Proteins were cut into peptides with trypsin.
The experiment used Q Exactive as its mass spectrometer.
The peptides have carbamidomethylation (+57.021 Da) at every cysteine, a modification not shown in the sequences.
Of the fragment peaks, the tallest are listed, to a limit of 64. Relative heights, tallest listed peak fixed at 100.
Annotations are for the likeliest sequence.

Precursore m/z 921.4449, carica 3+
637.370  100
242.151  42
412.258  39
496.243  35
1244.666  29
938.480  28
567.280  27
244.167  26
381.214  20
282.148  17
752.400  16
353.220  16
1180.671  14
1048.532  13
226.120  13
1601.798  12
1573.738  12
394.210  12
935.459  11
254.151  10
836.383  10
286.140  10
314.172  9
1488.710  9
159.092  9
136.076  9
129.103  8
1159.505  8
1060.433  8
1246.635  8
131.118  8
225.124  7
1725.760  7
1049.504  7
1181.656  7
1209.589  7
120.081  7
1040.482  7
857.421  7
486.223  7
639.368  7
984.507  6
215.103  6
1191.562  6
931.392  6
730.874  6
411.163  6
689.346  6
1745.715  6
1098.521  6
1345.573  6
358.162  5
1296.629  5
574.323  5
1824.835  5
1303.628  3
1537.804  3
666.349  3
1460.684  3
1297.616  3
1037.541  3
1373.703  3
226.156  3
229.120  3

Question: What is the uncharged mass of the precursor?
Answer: Neutral mass = 3 × (m/z − 1.00728) = 2761.313 Da.

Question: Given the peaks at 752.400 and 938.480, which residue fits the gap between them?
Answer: Gap: 186.080 | Match: tryptophan (W) | Residue mass: 186.079

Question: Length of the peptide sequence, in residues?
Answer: Number of residues: 27.

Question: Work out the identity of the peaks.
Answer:
y2 +PK	244.167
y4 +PA	412.258
y6 +PQ	637.370
y7 +D	752.400
y8 +W	938.480
y9 +V	1037.541
y11 +GD	1209.589
y12 +S	1296.629
y15 +GGY	1573.738
y21^2	1098.521
y23^2 +DA	1191.562
b3 +(pyro)-QAV	282.148
b4 +V	381.214
b5 +D	496.243
b6 +A	567.280
b7 +V	666.349
b14	1303.628
b18	1725.760
b19 +V	1824.835
y1-18	129.103
y2-18	226.156
y20-17^2	1040.482
a3	254.151
a4	353.220
int(VD)	215.103
int(PQ)	226.120
int(VE)	229.120
int(VDA)	286.140
int(VVD)	314.172
int(PQPA)	394.210
int(ESGH)	411.163
Y immonium	136.076
W immonium	159.092

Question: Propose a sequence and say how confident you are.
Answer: (pyro)-QAVVDAVESGHIGGYSGDVWDPQPAPK
Est. probability: 99%
Alternatives: n/a